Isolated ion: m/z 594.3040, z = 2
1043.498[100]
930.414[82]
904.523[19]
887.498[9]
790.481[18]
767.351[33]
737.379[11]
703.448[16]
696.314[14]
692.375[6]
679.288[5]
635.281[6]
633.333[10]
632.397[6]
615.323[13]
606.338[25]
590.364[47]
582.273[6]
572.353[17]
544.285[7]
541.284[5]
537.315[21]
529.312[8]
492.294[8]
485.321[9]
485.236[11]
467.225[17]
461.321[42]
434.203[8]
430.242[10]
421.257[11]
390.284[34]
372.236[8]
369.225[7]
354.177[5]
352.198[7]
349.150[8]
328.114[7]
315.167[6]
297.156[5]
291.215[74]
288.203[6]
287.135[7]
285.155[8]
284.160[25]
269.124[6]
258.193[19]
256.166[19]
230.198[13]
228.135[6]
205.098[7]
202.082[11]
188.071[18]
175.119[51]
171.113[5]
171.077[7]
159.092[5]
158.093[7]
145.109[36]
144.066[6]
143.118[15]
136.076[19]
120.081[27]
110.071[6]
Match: [iTRAQ4plex]-LYANMFER (firm)
Modifications: an iTRAQ 4-plex tag on the N-terminus
Bond coverage: 6 of 7
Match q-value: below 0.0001
Organism: Mus musculus
Measured neutral mass: 1186.593 Da
Fragment assignments: Imm-F at 120.08 | Imm-Y at 136.08 | intact tag at 145.11 | y(1)-NH3+ at 158.09 | y(1)+ at 175.12 | a(1)+ at 230.20 | b(1)+ at 258.19 | y(2)-NH3+ at 287.14 | int. YAN at 349.15 | b(2)+ at 421.26 | y(3)-NH3+ at 434.20 | b(3)+ at 492.29 | y(4)+ at 582.27 | b(4)+ at 606.34 | y(5)-NH3+ at 679.29 | y(5)+ at 696.31 | b(5)+ at 737.38 | y(6)+ at 767.35 | y(7)+ at 930.41

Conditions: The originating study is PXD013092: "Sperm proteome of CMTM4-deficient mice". The sample analysed here came from Mus musculus. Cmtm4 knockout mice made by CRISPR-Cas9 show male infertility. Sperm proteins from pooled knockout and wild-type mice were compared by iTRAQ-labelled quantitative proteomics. The sample: material: sperm; itraq mix: Cmtm4 knockout and wild type. Cleaved with trypsin. The measurements were made on Q Exactive.